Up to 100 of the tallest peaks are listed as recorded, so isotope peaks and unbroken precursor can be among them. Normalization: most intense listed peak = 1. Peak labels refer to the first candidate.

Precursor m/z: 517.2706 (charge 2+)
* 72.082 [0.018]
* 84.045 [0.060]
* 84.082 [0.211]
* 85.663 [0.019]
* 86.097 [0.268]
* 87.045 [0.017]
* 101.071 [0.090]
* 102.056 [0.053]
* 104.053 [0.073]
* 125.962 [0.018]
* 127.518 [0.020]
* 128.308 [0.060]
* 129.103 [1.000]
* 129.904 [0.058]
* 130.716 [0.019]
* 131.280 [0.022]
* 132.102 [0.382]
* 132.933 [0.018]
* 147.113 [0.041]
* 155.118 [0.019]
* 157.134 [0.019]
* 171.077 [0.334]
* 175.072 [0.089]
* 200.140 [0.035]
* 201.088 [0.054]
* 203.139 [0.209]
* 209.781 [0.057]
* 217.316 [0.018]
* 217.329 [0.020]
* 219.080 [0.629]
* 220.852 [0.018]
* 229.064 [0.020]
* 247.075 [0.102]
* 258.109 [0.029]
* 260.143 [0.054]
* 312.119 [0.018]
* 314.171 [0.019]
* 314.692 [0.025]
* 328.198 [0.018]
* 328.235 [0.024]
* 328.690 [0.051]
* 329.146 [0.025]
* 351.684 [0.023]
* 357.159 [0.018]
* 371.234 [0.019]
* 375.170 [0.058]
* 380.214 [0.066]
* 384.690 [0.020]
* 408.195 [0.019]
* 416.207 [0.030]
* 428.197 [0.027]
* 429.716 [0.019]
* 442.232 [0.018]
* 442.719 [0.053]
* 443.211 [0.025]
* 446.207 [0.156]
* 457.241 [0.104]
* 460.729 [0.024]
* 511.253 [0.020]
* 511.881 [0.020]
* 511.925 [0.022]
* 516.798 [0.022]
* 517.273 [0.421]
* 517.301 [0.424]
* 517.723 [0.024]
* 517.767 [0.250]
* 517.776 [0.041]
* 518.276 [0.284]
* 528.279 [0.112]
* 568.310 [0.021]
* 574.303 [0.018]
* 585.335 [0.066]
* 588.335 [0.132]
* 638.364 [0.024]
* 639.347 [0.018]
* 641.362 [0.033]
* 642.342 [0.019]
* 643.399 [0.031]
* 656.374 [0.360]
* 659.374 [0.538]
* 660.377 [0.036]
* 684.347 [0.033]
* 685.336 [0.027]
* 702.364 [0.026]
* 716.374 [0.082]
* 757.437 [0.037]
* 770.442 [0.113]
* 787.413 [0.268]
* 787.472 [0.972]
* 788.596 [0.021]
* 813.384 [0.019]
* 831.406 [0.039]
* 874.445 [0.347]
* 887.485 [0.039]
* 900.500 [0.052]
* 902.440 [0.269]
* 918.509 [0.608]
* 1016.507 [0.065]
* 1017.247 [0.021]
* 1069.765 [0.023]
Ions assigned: 132.102 y1, 203.139 y2, 588.335 y5, 659.374 y6, 787.472 y7, 918.509 y8, 247.075 b2, 375.170 b3, 446.207 b4, 574.303 b5, 702.364 b6, 351.684 b6²⁺, 831.406 b7, 416.207 b7²⁺, 902.440 b8, 314.171 y3-H2O, 442.232 y4-H2O, 443.211 y4-NH3, 641.362 y6-H2O, 642.342 y6-NH3, 770.442 y7-NH3, 900.500 y8-H2O, 229.064 b2-H2O, 357.159 b3-H2O, 428.197 b4-H2O, 684.347 b6-H2O, 685.336 b6-NH3, 442.719 b8-H2O²⁺, 219.080 a2, 874.445 a8, 517.273 precursor²⁺, 200.140 int. KA, 201.088 int. EA, 258.109 int. QE, 260.143 int. MK, 328.198 int. AKQ, 328.235 int. KAK, 329.146 int. QEA, 457.241 int. AKQE, 84.045 imm. E-H2O, 84.082 imm. K-NH3, 86.097 imm. L/I, 101.071 imm. Q, 102.056 imm. E, 104.053 imm. M, 660.377 y6 isotope
Best hit: DMKAKQEAL (firm)
Modified residues: none
Elemental formula: C43H76N12O15S
Calculated monoisotopic mass: 1032.5274 Da
Precursor error: -0.7 ppm
Backbone bonds with an ion: 8 of 8
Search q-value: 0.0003
Organism: Homo sapiens
Observed mass: 1032.527 Da

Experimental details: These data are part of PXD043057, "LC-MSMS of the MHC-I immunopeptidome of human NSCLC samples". The sample material stems from Homo sapiens. Conditions of this sample: material: lung tumor tissue; clinical group: non-small cell lung carcinoma; extract: MHC class I immunoprecipitation (W6/32), eluted peptides. No digest: the peptides were measured without adding a protease. The data come from orbitrap.